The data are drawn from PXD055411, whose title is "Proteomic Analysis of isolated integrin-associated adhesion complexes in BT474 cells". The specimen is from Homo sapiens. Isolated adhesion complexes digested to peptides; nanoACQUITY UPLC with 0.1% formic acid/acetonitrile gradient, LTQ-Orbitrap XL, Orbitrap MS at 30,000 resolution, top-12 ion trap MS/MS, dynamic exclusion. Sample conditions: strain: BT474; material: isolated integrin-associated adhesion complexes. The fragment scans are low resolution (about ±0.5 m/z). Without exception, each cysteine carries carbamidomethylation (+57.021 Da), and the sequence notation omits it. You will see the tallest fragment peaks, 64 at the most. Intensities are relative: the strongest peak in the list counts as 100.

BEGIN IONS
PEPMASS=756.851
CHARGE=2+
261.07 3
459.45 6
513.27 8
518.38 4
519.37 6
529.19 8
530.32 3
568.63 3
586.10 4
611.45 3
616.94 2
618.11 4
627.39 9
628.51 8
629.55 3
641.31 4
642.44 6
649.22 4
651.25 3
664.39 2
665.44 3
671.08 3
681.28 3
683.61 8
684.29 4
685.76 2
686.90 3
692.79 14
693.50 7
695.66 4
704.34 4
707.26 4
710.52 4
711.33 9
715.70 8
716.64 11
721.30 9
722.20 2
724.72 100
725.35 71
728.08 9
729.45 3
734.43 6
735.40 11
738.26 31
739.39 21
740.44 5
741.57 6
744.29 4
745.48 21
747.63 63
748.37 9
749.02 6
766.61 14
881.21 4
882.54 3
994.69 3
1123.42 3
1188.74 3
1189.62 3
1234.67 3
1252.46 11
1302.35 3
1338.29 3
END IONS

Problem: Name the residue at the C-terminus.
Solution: K, that is, lysine.

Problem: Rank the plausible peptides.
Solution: LM(ox)EEIMSEK(ox)ENK
Confidence: 0.95
Other possibilities: n/a

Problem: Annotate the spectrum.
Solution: b4 = 519.37, a6 = 735.40, b6-H2O = 745.48, parent-H2O++ = 747.63, b10 or y10 = 1252.46

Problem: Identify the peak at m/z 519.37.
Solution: It is b4 at m/z 519.37: the first 4 residues (LMEE), charge 1+.

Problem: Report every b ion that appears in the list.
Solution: b4.

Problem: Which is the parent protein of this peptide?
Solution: Probable ATP-dependent RNA helicase DDX5 (DDX5, P17844), residues 332 to 343.